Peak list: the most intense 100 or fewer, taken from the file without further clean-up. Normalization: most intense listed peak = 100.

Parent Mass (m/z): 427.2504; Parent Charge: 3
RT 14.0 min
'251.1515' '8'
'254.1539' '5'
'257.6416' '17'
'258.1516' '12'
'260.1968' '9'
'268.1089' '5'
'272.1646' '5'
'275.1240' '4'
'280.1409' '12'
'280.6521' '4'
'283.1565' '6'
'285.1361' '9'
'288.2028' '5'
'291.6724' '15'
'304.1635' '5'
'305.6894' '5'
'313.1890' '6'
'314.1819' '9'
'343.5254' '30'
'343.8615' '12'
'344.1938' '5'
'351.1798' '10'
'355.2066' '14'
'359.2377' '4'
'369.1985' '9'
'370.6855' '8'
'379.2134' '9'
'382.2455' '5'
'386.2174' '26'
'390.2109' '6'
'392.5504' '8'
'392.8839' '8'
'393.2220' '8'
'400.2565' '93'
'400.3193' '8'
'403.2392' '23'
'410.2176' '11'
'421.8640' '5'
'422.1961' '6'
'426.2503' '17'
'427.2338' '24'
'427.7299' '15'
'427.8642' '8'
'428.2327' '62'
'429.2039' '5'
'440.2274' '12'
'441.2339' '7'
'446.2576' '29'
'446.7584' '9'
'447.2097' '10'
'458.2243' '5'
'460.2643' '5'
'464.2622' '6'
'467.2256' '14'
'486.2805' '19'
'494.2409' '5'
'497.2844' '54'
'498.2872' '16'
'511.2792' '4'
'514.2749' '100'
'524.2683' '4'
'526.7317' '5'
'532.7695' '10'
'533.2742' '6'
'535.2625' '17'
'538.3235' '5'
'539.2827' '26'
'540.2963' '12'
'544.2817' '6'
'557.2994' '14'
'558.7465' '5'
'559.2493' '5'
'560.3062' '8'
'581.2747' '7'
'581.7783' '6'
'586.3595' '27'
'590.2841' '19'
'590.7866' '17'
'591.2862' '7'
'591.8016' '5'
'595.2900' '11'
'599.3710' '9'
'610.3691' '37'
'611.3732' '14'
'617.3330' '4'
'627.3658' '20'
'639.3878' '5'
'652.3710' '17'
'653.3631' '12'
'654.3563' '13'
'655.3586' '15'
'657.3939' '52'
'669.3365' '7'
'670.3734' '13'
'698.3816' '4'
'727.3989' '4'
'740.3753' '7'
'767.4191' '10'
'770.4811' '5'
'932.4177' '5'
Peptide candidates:
  EKAEVLLAAHAK: strong, 90%
Mods: none | Chemical formula: C57H98N16O17 | Explained intensity: 17% | Bonds covered: 5 of 11 | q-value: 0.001 | Protein match: DnaJ domain/tetratricopeptide repeat domain protein (MXAN_1145, Q1DD68) | Position in protein: 340-351 | Protein's organism: Myxococcus xanthus | Observed mass: 1278.729 Da
Assignments:
m/z 497.2844: y(5)
m/z 610.3691: y(6)
m/z 539.2827: b(5)-H2O
m/z 652.3710: b(6)-H2O
m/z 498.2872: y(5) isotope
m/z 557.2994: b(5)
m/z 355.2066: y(3)
m/z 611.3732: y(6) isotope
m/z 670.3734: b(6)
m/z 653.3631: b(6)-NH3
m/z 458.2243: b(4)
m/z 305.6894: y(6)++

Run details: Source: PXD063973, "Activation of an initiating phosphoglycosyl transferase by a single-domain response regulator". Species of origin: Myxococcus xanthus DK 1622. Sample details: strain: DK1622 background; material: cells. The digest was prepared with trypsin. Instrument: Orbitrap Exploris 480; fragmentation: HCD.